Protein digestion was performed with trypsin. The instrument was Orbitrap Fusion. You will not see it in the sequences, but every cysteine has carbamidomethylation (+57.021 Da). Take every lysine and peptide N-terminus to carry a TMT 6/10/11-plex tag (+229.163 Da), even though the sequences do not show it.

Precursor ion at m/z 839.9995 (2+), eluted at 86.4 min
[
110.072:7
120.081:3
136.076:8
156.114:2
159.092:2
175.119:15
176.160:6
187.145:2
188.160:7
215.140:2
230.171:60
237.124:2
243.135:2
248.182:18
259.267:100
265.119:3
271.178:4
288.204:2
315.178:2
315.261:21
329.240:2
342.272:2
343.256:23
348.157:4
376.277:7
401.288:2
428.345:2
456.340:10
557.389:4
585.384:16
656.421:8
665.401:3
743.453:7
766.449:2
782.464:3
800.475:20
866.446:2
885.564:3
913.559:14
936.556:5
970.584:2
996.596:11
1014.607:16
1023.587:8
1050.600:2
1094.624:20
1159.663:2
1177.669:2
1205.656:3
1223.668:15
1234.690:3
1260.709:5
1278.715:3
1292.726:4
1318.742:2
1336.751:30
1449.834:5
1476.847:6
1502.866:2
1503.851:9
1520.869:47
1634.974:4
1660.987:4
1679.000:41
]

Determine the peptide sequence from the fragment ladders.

The precursor sits at m/z 839.9995 with charge 2+, so the neutral mass is 1677.984 Da.

y ladder, starting at 19.018 for water plus a proton, read from the C-terminus:
y1 175.119: +156.101 = R
y2 288.204: +113.085 = L/I
y3 401.288: +113.084 = L/I
y5 665.401: +264.113 = possibly T + Y
y6 766.449: +101.048 = T
y8 936.556: +170.107 = possibly A + V, or G + L/I
y9 1023.587: +87.031 = S
y10 1094.624: +71.037 = A
y11 1223.668: +129.044 = E
y12 1336.751: +113.083 = L/I
From the last y ion to the whole peptide (MH+): 342.24 = L/I with the terminal +229.16

b ions: N-terminus first, starting mass one proton (1.007):
b1 343.256: +342.249 = L/I with the terminal +229.16
b2 456.340: +113.084 = L/I
b3 585.384: +129.044 = E
b4 656.421: +71.037 = A
b5 743.453: +87.032 = S
b6 800.475: +57.022 = G
b7 913.559: +113.084 = L/I
b8 1014.607: +101.048 = T
b9 1177.669: +163.062 = Y
b10 1278.715: +101.046 = T
Last b ion to whole peptide (MH+, less water): 382.27 = an unassigned stretch

ILEASGLTYTIIR, calculated mass 1677.987 Da, is the peptide that was matched. The steps do not tell L from I, so the letters chosen there are not shown by the ladders.

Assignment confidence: 99%
Marked peaks: 136.076 [imm(Y)], 175.119 [y1], 187.145 [int LT-CO], 215.140 [int LT], 230.171 [cleaved tag], 237.124 [int TY-CO], 243.135 [int LE], 265.119 [int TY], 271.178 [y2-NH3], 288.204 [y2], 315.261 [a1], 343.256 [b1], 401.288 [y3], 428.345 [a2], 456.340 [b2], 557.389 [a3], 585.384 [b3], 656.421 [b4], 665.401 [y5], 743.453 [b5], 766.449 [y6], 782.464 [b6-H2O], 800.475 [b6], 885.564 [a7], 913.559 [b7], 936.556 [y8], 996.596 [b8-H2O], 1014.607 [b8], 1023.587 [y9], 1094.624 [y10], 1159.663 [b9-H2O], 1177.669 [b9], 1205.656 [y11-H2O], 1223.668 [y11], 1260.709 [b10-H2O], 1278.715 [b10], 1318.742 [y12-H2O], 1336.751 [y12], 1679.000 [p]